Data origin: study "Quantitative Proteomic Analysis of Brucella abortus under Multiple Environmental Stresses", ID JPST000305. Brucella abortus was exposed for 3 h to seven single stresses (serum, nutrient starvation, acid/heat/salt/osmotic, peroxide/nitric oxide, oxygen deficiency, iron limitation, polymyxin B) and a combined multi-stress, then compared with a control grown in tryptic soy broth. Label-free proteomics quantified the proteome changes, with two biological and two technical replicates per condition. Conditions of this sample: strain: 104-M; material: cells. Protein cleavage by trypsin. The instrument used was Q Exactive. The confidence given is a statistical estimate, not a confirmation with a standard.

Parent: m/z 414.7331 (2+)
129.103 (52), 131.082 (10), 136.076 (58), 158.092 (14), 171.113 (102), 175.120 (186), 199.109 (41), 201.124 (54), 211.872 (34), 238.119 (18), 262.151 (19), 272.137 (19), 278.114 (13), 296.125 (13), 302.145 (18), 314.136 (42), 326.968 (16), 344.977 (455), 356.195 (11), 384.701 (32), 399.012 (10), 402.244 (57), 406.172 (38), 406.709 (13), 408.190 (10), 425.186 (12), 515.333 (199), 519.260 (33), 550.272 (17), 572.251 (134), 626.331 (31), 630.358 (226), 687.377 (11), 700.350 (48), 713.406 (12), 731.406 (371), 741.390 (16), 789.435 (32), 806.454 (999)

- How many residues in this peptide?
  It contains 7 residues.

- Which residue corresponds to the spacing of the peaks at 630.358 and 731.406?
  The spacing of 101.048 matches threonine (T), whose residue mass is 101.048.

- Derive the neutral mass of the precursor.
  Evaluating 2 × (m/z − 1.00728) gives 827.452 Da.

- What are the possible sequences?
  1. PTDILNR, firm, 99%

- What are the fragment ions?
  - y6, 731.406
- y5, 630.358
- y4, 515.333
- y1, 175.120
- a2, 171.113
- y3, 402.244
- b3, 314.136
- b2, 199.109
- y2-NH3, 272.137
- y1-NH3, 158.092
- b3-H2O, 296.125

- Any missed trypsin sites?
  The peptide contains none.

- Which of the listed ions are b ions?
  b2 and b3.

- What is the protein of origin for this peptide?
  Protein-export membrane protein SecG (BruAb1_1143, Q57D02), residues 76 to 82.